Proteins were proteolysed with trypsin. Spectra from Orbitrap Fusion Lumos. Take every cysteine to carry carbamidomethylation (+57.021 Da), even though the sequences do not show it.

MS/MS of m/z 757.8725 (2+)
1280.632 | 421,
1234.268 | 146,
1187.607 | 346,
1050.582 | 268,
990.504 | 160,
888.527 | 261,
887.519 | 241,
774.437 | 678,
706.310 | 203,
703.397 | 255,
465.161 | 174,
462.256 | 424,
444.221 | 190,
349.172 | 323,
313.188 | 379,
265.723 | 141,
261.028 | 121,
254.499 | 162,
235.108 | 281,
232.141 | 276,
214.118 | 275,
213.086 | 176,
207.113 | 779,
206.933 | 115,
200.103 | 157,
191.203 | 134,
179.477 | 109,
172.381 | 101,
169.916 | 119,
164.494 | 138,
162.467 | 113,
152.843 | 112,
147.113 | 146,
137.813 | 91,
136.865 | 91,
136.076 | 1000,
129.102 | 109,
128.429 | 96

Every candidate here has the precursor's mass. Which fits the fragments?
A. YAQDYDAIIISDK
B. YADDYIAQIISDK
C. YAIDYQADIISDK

B fits best.

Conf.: 0.99
Assigned peaks: y1 at 147.113, y3 at 349.172, y4 at 462.256, y6 at 703.397, y7 at 774.437, y8 at 887.519, y9 at 1050.582, y11 at 1280.632, b2 at 235.108, b4 at 465.161, y1-H2O at 129.102, a2 at 207.113, AQ internal at 200.103, IAQ internal at 313.188, immonium Y at 136.076, y8 M+1 at 888.527